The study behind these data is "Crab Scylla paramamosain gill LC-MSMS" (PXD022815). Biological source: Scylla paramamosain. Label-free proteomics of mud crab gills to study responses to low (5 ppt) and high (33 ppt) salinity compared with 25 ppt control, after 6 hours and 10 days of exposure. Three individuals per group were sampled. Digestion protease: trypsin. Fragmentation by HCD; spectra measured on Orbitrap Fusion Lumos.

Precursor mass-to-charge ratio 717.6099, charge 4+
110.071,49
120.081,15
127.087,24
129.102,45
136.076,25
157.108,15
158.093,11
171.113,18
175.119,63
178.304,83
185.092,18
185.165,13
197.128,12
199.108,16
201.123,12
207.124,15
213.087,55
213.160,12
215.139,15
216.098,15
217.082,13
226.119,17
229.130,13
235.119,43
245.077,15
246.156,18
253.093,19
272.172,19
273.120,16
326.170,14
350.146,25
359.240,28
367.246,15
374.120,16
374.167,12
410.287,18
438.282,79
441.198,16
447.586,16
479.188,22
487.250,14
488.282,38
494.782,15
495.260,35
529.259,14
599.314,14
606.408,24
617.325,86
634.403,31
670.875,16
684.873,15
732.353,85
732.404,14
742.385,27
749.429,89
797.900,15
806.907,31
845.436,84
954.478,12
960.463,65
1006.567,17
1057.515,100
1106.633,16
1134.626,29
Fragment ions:
mz,ion
175.119,y(1) +R
246.156,y(2) +A
359.240,y(3) +I
488.282,y(4) +E
617.325,y(5) +E
732.353,y(6) +D
845.436,y(7) +L
960.463,y(8) +D
1057.515,y(9) +P
529.259,y(9)^2+
367.246,b(3) +RPL
438.282,b(4) +A
634.403,b(6) +PV
749.429,b(7) +D
1006.567,b(9) +KE
1134.626,b(10) +Q
684.873,b(12)^2+ +PH
742.385,b(13)^2+ +D
495.260,b(13)^3+
806.907,b(14)^2+ +E
954.478,b(17)^2+ +PTP
157.108,y(1)-18
158.093,y(1)-17
229.130,y(2)-17
599.314,y(5)-18
732.404,b(7)-17
494.782,b(9)-18^2+
797.900,b(14)-18^2+
410.287,a(4)
606.408,a(6)
1106.633,a(10)
171.113,internal PT-28
185.092,internal PD-28
197.128,internal PV
199.108,internal PT
207.124,internal PH-28
213.087,internal PD
217.082,internal DE-28
226.119,internal QP
235.119,internal PH
245.077,internal DE
253.093,internal HD
326.170,internal PDL
350.146,internal PHD
374.120,internal DEE
441.198,internal PDLD
479.188,internal PHDE
110.071,imm(H)
Proposed sequence: RPLAPVDKEQPHDEPTPDLDEEIAR (0.99)
Modified residues: none; Explained intensity: 81%; Cleavages seen: 18 of 24; Source protein: Calponin-homology (CH) domain-containing protein (O3P69_019218, A0AAW0SWZ8); Location: 1383-1407; Species: Scylla paramamosain; Precursor neutral mass: 2866.410 Da; Order taken from the database: R1-L3, P5-V6, K8-E9, P11-H12, P15-T16